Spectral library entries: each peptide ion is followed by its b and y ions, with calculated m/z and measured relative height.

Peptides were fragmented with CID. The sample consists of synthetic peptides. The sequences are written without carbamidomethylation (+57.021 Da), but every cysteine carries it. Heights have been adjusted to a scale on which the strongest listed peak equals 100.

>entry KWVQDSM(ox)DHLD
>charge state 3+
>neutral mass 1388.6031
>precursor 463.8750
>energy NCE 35
     mass Intensity Annotation
-----------------------------
   848.31        28      y(7)
   744.37        10      b(6)
   733.28        21      y(6)
   657.34        45      b(5)
   646.25        83      y(5)
   631.26        48   y(10)++
   628.79        55   b(10)++
   572.25        31    b(9)++
   542.31        28      b(4)
   538.22        21    y(9)++
   503.72         3    b(8)++
   499.21       100      y(4)
   488.69        28    y(8)++
   446.21        69    b(7)++
   424.66        34    y(7)++
   414.25        72      b(3)
   384.19        14      y(3)
   372.69        59    b(6)++
   367.14        76    y(6)++
   329.17        24    b(5)++
   323.63        17    y(5)++
   315.18        14      b(2)
   271.66        38    b(4)++
   247.13        10      y(2)
   134.04         7      y(1)

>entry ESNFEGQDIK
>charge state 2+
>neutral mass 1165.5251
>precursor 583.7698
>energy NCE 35
     mass Intensity Annotation
-----------------------------
  1020.43         5      b(9)
   950.46         8      y(8)
   907.34        10      b(8)
   836.41        17      y(7)
   792.32         2      b(7)
   689.35        65      y(6)
   664.26         2      b(6)
   607.24         5      b(5)
   560.30       100      y(5)
   519.25         3    y(9)++
   503.28         7      y(4)
   478.19         5      b(4)
   475.73        11    y(8)++
   375.22        22      y(3)
   331.12         2      b(3)
   260.20        11      y(2)
   217.08         2      b(2)

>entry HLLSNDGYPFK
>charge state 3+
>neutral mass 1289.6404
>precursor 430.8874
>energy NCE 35
     mass Intensity Annotation
-----------------------------
   737.36         4      b(7)
   726.35         4      y(6)
   611.32        26      y(5)
   565.31         4      b(5)
   554.30        20      y(4)
   451.27        17      b(4)
   420.70         7    y(7)++
   391.23       100      y(3)
   369.18         7    b(7)++
   364.23         9      b(3)
   340.67         9    b(6)++
   306.16         4    y(5)++
   283.16         2    b(5)++
   277.65         4    y(4)++
   196.12         4    y(3)++

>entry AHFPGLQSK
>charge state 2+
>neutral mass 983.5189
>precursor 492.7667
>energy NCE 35
     mass Intensity Annotation
-----------------------------
   838.42         2      b(8)
   776.43        92      y(7)
   751.39         4      b(7)
   629.36       100      y(6)
   623.33         2      b(6)
   532.31         2      y(5)
   475.29        31      y(4)
   457.25        16    y(8)++
   356.17        74      b(3)
   234.14         2      y(2)
   209.10        48      b(2)